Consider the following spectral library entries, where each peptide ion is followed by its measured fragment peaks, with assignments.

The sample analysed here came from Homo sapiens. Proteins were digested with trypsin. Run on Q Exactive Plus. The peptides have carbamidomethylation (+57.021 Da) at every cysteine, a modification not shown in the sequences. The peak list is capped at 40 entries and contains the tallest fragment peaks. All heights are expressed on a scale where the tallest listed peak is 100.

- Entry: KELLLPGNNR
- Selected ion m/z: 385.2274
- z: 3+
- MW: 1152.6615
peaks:
120.080 | 3%
127.086 | 2%
129.102 | 8%
145.097 | 14%
147.112 | 2%
149.044 | 12%
152.056 | 5%
158.092 | 3% "y1-NH3"
167.055 | 25%
173.091 | 3%
175.118 | 9% "y1"
197.164 | 10%
199.180 | 2% "int. LL-CO"
221.083 | 20%
225.042 | 100%
227.021 | 11%
227.173 | 2% "int. LL"
239.094 | 73%
240.135 | 5% "b2-H2O"
243.133 | 7% "int. EL"
258.144 | 22% "b2"
269.124 | 2% "int. PGN"
270.629 | 3% "y5-NH3²⁺"
279.142 | 50% "y5²⁺"
295.102 | 21%
299.060 | 35%
313.112 | 6%
353.217 | 9% "b3-H2O"
367.068 | 9%
371.229 | 16% "b3"
403.203 | 7% "y3"
430.241 | 4%
456.316 | 6% "a4"
460.225 | 59% "y4"
466.301 | 9% "b4-H2O"
484.311 | 31% "b4"
499.264 | 12%
540.253 | 7% "y5-NH3"
557.277 | 82% "y5"
570.301 | 19%
//
Estimated probability: 0.99

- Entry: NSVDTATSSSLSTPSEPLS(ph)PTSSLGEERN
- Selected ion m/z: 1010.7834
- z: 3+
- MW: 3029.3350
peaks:
136.062 | 34%
152.056 | 50%
167.081 | 17% "int. PS-H2O"
174.087 | 7% "a2"
183.149 | 14% "int. PL-CO"
185.092 | 4% "int. PS"
202.082 | 15% "b2"
211.143 | 6% "int. PL"
268.128 | 9%
272.156 | 10%
280.165 | 14%
289.161 | 5% "y2"
296.123 | 18% "int. PSE-H2O"
301.149 | 14% "b3"
312.049 | 5%
314.134 | 20% "int. PSE"
330.060 | 7%
348.068 | 4%
378.141 | 18% "int. PLS(ph)"
418.203 | 23% "y3"
466.192 | 5%
481.558 | 4%
489.847 | 4%
545.256 | 8% "y10²⁺"
547.249 | 9% "y4"
558.237 | 5%
570.766 | 24%
579.772 | 79% "y11-H3PO4²⁺"
593.291 | 6%
604.267 | 56% "y5"
636.318 | 7% "y12-H3PO4²⁺"
684.837 | 63% "y13-H3PO4²⁺"
717.349 | 7% "y6"
733.829 | 77% "y13²⁺"
804.377 | 36% "y7"
841.404 | 78% "y16-H3PO4²⁺"
891.412 | 49% "y8"
1089.512 | 100% "y10"
1158.536 | 23% "y11-H3PO4"
1368.681 | 73% "y13-H3PO4"
//
Estimated probability: 0.99